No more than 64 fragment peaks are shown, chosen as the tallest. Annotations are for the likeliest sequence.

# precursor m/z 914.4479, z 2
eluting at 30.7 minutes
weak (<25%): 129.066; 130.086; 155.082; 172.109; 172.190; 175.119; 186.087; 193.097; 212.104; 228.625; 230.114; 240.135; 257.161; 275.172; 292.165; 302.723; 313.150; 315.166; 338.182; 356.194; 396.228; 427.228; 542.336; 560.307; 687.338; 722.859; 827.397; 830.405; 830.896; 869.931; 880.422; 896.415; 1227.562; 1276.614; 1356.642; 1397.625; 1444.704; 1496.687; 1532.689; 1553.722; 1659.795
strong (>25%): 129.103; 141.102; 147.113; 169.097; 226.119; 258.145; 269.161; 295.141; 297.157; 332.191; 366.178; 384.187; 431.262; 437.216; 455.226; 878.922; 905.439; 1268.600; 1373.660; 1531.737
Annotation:
147.11	y(1)
275.17	y(2)
332.19	y(3)
431.26	y(4)
560.31	y(5)
1276.61	y(12)
1373.66	y(13)
687.34	y(13)++
1444.70	y(14)
722.86	y(14)++
1531.74	y(15)
1659.80	y(17)
830.41	y(17)++
878.92	y(18)++
169.10	b(2)
226.12	b(3)
297.16	b(4)
384.19	b(5)
455.23	b(6)
1268.60	b(14)
1397.63	b(15)
1496.69	b(16)
1553.72	b(17)
129.10	y(1)-H2O
130.09	y(1)-NH3
257.16	y(2)-H2O
258.15	y(2)-NH3
315.17	y(3)-NH3
1356.64	y(13)-NH3
869.93	y(18)-H2O++
366.18	b(5)-H2O
437.22	b(6)-H2O
141.10	a(2)
269.16	a(4)
356.19	a(5)
427.23	a(6)
905.44	precursor-H2O++
129.07	int GA
155.08	int PG
186.09	int GQ
212.10	int ASA-H2O
230.11	int ASA
240.14	int APA
313.15	int PGAS
Matches:
- APGASAPAASRSEDEVGQK 0.99
Modifications: none; Molecular formula: C74H122N24O30; Explained intensity: 82%; Backbone bonds with an ion: 12 of 18; From protein: MICOS complex subunit Mic10 (F54A3.5, Q9N4K0); Taxon: Caenorhabditis elegans; Measured neutral mass: 1826.881 Da; Order not shown by the fragments: A8-D14

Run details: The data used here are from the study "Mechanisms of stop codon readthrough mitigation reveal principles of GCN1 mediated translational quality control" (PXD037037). Species listed for the study: Caenorhabditis elegans and Homo sapiens. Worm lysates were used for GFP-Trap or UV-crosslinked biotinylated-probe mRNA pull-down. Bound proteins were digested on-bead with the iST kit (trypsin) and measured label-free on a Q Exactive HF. The peptides come from proteins digested with trypsin. Instrument: Q Exactive HF; fragmentation: HCD.